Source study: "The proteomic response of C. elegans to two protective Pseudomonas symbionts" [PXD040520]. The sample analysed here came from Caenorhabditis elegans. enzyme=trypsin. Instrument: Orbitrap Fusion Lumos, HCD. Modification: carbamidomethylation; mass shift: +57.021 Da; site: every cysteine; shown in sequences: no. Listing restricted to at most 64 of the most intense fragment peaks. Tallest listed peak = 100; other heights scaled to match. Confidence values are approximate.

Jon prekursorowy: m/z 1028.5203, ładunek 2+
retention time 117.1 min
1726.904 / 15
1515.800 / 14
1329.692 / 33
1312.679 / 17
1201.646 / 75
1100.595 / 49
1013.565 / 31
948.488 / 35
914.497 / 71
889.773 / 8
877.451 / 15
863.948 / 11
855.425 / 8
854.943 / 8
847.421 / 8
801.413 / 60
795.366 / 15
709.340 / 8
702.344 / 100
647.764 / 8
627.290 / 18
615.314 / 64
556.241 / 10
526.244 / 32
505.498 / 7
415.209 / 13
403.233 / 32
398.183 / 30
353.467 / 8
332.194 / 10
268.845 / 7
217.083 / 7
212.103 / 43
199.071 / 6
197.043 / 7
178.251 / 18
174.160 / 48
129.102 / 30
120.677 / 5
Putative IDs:
- ESIPNWQTSVIVSPDAGGAK, probability 0.99
Mods: none
Calculated monoisotopic mass: 2055.0273 Da
Intensity explained: 79%
Backbone bonds with an ion: 13 of 19
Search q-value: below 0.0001
Protein match: ribose-phosphate diphosphokinase (prps-1, Q6AHR3)
Species: Caenorhabditis elegans
Order taken from the database: E1-S2, P4-N5, P14-D15, G17-K20
Peaks accounted for: y4 at 332.194 | y5 +A at 403.233 | y7 +PD at 615.314 | y8 +S at 702.344 | y9 +V at 801.413 | y10 +I at 914.497 | y11 +V at 1013.565 | y12 +S at 1100.595 | y13 +T at 1201.646 | y14 +Q at 1329.692 | y15 +W at 1515.800 | y17 +PN at 1726.904 | y17++ at 863.948 | b2 +ES at 217.083 | y1-H2O at 129.102 | y14-NH3 at 1312.679 | y17-H2O++ at 854.943 | y17-NH3++ at 855.425 | b2-H2O at 199.071 | b6-H2O at 709.340 | PN internal at 212.103 | PNW internal at 398.183 | PNWQ internal at 526.244 | PNWQT internal at 627.290